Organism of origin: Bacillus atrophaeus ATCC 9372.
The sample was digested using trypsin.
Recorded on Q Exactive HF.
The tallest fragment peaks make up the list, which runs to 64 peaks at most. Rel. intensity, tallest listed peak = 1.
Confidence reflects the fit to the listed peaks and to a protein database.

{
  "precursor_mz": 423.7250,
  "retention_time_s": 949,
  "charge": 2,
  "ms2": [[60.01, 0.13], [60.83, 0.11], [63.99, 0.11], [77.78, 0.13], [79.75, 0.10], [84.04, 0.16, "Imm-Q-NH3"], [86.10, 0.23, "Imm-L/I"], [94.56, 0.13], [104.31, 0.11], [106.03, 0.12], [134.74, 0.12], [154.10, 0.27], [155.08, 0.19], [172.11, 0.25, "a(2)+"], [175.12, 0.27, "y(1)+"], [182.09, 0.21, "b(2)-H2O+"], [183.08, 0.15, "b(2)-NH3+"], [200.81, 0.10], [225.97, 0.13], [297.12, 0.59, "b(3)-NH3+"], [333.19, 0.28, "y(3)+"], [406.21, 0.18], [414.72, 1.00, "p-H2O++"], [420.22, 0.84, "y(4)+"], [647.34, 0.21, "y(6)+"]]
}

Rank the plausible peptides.
QANLSSAR [confident, 99%]

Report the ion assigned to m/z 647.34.
The peak at m/z 647.34 belongs to y(6)+, i.e. the last 6 residues (NLSSAR), charge 1+.

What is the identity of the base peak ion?
The peak at m/z 414.72 belongs to p-H2O++, i.e. the whole peptide after loss of water.

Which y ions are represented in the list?
y1, y3, y4 and y6.

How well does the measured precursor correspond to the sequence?
The calculated m/z is 423.7250, so the error is -0.1 ppm.